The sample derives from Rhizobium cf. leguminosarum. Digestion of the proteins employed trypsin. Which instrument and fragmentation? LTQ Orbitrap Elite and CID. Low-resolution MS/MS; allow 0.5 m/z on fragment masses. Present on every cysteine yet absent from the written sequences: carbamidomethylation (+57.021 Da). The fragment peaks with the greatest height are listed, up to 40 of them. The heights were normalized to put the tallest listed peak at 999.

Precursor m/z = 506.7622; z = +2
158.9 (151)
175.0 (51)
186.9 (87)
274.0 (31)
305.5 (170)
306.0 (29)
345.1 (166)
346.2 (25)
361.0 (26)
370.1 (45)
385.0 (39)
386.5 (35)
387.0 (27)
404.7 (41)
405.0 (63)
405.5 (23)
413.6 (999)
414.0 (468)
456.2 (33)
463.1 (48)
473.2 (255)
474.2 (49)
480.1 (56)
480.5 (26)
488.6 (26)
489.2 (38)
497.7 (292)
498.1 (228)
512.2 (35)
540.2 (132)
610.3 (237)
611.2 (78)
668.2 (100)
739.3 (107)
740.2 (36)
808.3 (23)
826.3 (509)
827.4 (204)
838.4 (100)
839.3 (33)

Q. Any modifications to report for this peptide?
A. No, none to report.

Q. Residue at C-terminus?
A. R, arginine.

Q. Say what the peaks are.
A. {"a2": 158.9, "y1": 175.0, "b2": 186.9, "b3": 274.0, "y5^2+": 305.5, "y3": 345.1, "y6^2+": 370.1, "b4-H2O": 385.0, "y7^2+": 413.6, "y4-NH3": 456.2, "y4": 473.2, "y4 iso1": 474.2, "precursor-H2O^2+": 497.7, "a5": 512.2, "b5": 540.2, "y5": 610.3, "y5 iso1": 611.2, "b6": 668.2, "y6": 739.3, "y6 iso1": 740.2, "y7-H2O": 808.3, "y7": 826.3, "y7 iso1": 827.4, "b8": 838.4, "b8 iso1": 839.3}

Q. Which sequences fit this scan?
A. SVSEHQGIR
Certainty: 0.99

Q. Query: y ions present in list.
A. y1, y3, y4, y5, y6 and y7.

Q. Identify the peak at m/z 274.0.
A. For m/z 274.0, the assignment is b3: the first 3 residues (SVS), charge 1+.